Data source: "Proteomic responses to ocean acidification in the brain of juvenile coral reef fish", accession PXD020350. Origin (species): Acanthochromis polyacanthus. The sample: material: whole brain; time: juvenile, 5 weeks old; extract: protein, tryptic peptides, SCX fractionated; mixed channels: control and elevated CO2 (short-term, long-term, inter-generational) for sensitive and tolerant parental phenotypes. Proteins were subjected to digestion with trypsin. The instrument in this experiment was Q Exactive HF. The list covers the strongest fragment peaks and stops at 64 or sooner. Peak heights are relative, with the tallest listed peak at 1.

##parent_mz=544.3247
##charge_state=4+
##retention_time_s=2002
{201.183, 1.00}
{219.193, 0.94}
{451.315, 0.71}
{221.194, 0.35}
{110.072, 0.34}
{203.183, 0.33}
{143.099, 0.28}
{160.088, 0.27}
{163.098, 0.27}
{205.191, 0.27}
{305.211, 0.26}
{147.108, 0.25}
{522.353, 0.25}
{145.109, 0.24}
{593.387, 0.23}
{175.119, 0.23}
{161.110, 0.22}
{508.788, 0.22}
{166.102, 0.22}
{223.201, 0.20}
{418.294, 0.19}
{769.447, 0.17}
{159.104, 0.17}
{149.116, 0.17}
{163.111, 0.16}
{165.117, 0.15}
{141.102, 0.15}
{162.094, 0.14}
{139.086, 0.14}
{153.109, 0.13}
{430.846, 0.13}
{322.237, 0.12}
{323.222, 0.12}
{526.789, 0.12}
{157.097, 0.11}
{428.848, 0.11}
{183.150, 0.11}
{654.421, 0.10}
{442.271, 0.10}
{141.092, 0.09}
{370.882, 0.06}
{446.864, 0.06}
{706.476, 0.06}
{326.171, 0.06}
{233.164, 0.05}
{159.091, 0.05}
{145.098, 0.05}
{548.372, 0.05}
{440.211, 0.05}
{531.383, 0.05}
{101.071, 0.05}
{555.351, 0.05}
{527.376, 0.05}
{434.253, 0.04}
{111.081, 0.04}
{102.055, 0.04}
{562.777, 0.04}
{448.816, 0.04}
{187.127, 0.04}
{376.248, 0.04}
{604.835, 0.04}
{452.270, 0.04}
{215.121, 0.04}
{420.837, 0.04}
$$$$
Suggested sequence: [iTRAQ8plex]-HLVDPIDNLFIAAK[iTRAQ8plex], secure
Modified residues: an iTRAQ 8-plex tag on the N-terminus and an iTRAQ 8-plex tag on K14
Molecular formula: C87[13C]14H164N24[15N]2O26
Theoretical neutral mass: 2173.2720 Da
Precursor error: -1.1 ppm
Explained intensity: 21%
Backbone bonds with an ion: 9 of 13
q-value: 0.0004
Protein: D-glutamate cyclase (A0A3Q1FUK9)
Location: 470-483
Protein's organism: Acanthochromis polyacanthus
Assignments: 110.072 imm. H, 305.211 cleaved tag, 442.271 b1, 451.315 y1, 522.353 y2, 555.351 b2, 593.387 y3, 604.835 b8++, 654.421 b3, 706.476 y4, 769.447 b4